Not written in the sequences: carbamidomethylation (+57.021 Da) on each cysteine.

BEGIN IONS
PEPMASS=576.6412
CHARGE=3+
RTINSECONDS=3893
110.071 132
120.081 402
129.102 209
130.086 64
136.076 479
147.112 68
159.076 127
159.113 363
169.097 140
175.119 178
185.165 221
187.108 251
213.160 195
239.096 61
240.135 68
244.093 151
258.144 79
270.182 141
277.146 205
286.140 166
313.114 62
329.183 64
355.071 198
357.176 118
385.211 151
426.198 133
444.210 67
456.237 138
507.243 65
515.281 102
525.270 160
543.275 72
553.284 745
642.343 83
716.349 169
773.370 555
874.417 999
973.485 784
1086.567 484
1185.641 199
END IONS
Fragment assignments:
y8: 874.417
y9: 973.485
y5: 553.284
y7: 773.370
y10: 1086.567
immonium Y: 136.076
a2: 159.113
b2: 187.108
int. LV-CO: 185.165
y5++: 277.146
y11: 1185.641
int. LV: 213.160
y1: 175.119
y6: 716.349
int. DGL: 286.140
b6-H2O: 525.270
int. ADG: 244.093
int. DGLV: 385.211
int. GLV: 270.182
b2-H2O: 169.097
y4: 456.237
immonium H: 110.071
int. SA: 159.076
int. ADGL: 357.176
a6: 515.281
b7: 642.343
b3: 258.144
b6: 543.275
b3-H2O: 240.135
Top candidate: VSADGLVIVTGYPGHSR
Chance of being right: 99%
Modifications: none
Elemental formula: C76H122N22O24
Theoretical neutral mass: 1726.9002 Da
Precursor error: +0.9 ppm
Intensity explained: 85%
Cleavages seen: 11 of 16
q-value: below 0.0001
From protein: Methyltransferase type 11 domain-containing protein (LOC101245514, A0A3Q7FCQ2)
Position in protein: 180-196
Measured neutral mass: 1726.902 Da

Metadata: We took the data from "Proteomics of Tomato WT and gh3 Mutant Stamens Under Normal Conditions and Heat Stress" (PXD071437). The sample is from Solanum lycopersicum. Conditions of this sample: strain: Micro-Tom; material: stamens from 10 mm floral buds. enzyme=trypsin. Run on Q Exactive.